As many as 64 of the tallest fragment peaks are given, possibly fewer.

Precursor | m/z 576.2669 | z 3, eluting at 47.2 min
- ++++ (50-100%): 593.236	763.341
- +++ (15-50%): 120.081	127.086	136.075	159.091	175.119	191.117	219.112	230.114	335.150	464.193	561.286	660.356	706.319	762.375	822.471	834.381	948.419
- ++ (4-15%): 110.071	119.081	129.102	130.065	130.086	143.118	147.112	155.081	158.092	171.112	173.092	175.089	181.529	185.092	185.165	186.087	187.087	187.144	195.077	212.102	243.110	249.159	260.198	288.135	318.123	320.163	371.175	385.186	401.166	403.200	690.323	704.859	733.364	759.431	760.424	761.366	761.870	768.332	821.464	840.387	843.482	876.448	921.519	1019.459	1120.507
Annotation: y4+ (593.24), y6+ (763.34), imm. F (120.08), a2+ (191.12), y2+ (335.15), y3+ (464.19), imm. W (159.09), y1+ (175.12), y7+ (834.38), y8+ (948.42), y5+ (706.32), b2+ (219.11), y10+ (1120.51), y9+ (1019.46), y1-NH3+ (158.09), int. AN (186.09), b4-H2O+ (403.20), int. GI-CO (143.12), int. TW (288.14), b7-H2O+ (761.37), y2-NH3+ (318.12), int. GI (171.11), int. TA (173.09), b6-H2O+ (690.32), int. TA-H2O (155.08), int. NAG (243.11), b3+ (320.16)
Match: AFTTWTANAGIEEC(+57.02)R
Estimated confidence: secure
Alternative assignments: none in contention
PTMs: carbamidomethylation on C14
Chemical formula: C74H111N21O25S
Calculated mass: 1725.7781 Da
Share of listed intensity explained: 60%
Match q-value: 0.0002
Neutral mass: 1725.779 Da
Residues whose order the peaks leave open: A1-F2, T4-W5

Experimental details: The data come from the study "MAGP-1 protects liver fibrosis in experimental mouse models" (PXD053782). The sample under study is from Mus musculus. Recorded for this sample: material: liver extracellular matrix scaffold; genotype: wild type (Mfap2+/+ littermate); treatment: carbon tetrachloride (CCl4) injection; time: 8 weeks of CCl4; extract: decellularized insoluble matrix, in-solution digest. Protein digestion was performed with trypsin. Precursors were fragmented using HCD; instrument: LTQ Orbitrap Elite.